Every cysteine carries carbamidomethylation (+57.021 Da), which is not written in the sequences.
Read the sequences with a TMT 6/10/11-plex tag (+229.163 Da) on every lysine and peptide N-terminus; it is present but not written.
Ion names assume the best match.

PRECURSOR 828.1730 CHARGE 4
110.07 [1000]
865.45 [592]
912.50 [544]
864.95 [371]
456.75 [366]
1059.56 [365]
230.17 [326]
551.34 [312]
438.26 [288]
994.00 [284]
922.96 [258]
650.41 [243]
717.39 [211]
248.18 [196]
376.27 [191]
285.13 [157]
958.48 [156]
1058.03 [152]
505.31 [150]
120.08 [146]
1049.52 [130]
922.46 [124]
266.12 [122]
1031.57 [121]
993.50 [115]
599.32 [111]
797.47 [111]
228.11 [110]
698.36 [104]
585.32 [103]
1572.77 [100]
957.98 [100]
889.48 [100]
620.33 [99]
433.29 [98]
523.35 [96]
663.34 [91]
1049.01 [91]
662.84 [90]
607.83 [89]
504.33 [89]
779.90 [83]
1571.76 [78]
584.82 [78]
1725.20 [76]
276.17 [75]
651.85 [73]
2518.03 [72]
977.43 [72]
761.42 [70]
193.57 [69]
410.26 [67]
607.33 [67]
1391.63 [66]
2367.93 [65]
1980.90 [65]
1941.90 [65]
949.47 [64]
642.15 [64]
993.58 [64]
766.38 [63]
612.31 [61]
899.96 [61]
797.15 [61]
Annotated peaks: 110.07 (H immonium), 120.08 (F immonium), 230.17 (cleaved tag), 266.12 (int. HQ), 276.17 (b3^2+), 285.13 (int. FH), 376.27 (y1), 410.26 (a2), 433.29 (y2), 438.26 (b2), 456.75 (b6^2+), 504.33 (y3), 523.35 (a3), 551.34 (b3), 650.41 (b4), 662.84 (b9^2+), 663.34 (b9^2+ 13C), 698.36 (b10^2+), 761.42 (y5), 779.90 (y11^2+), 797.47 (b5), 864.95 (y13^2+), 865.45 (y13^2+ 13C), 889.48 (y6), 912.50 (b6), 922.46 (y14^2+), 922.96 (y14^2+ 13C), 949.47 (y15-NH3^2+), 957.98 (y15^2+), 958.48 (y15^2+ 13C), 993.50 (y16^2+), 1031.57 (a7), 1049.01 (y17-NH3^2+), 1049.52 (y17-NH3^2+ 13C), 1059.56 (b7)
Possible peptides: {"AHIVFDFHQAADGIQEQQRQEQAGK": "99%"}
Mods: only the fixed ones
Formula: C139[13C]8H227N41[15N]2O44
Precursor error: -12.9 ppm
Measured neutral mass: 3308.663 Da
Residues the ladder does not order: A1-H2, H8-Q9, G13-I14, Q15-R19, E21-Q22

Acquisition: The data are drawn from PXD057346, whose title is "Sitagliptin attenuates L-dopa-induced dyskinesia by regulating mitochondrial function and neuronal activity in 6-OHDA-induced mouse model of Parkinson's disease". organism=Mus musculus. Conditions of this sample: run type: fraction series; material: striatum; mixed conditions: vehicle + L-dopa and sitagliptin + L-dopa; fraction: fraction 03. Protease used: trypsin. Mass spectrometer Orbitrap Exploris 240, fragmentation HCD.